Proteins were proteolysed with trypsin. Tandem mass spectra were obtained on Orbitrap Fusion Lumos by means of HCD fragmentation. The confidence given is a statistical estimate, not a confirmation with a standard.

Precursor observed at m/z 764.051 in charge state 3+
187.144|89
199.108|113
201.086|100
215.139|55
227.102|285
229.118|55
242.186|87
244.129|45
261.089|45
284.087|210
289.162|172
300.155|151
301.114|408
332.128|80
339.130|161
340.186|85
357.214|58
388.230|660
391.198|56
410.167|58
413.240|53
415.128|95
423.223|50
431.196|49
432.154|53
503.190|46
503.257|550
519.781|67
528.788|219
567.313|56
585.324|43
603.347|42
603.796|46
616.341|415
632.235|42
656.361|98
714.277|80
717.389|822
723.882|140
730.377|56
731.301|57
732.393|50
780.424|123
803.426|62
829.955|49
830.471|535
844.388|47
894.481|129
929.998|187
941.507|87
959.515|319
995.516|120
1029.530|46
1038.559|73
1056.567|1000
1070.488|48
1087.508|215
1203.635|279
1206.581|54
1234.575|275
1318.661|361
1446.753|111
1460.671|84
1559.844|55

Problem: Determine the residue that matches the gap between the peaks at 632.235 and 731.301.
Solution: Observed 99.066, residue mass 99.068, matched to valine (V).

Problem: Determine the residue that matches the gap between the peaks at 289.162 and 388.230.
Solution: With a residue mass of 99.068, valine (V) matches the gap of 99.068.

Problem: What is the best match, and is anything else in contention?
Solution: GNEMAEVLKDFPELTIDVGGR
P(correct): 99%

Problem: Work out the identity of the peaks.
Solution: 187.144: internal LT-CO; 199.108: internal PE-CO; 201.086: internal AE; 215.139: internal LT; 227.102: internal PE; 229.118: internal EV; 242.186: internal LK; 244.129: internal KD; 261.089: internal EM; 284.087: b3-NH3; 289.162: y3; 300.155: internal AEV; 301.114: b3; 332.128: internal EMA; 340.186: internal PEL; 357.214: internal LKD; 388.230: y4; 391.198: internal KDF; 413.240: internal AEVL; 415.128: b4-NH3; 431.196: internal MAEV; 432.154: b4; 503.190: b5; 503.257: y5; 519.781: y10-H2O^2; 528.788: y10^2; 616.341: y6; 632.235: b6; 714.277: b7-NH3; 717.389: y7; 723.882: y13^2; 731.301: b7; 780.424: y14^2; 829.955: y15^2; 830.471: y8; 844.388: b8; 894.481: y16^2; 929.998: y17^2; 941.507: y9-H2O; 959.515: y9; 995.516: y18^2; 1038.559: y10-H2O; 1056.567: y10; 1070.488: b10-NH3; 1087.508: b10; 1203.635: y11; 1206.581: a11; 1234.575: b11; 1318.661: y12; 1446.753: y13; 1460.671: b13; 1559.844: y14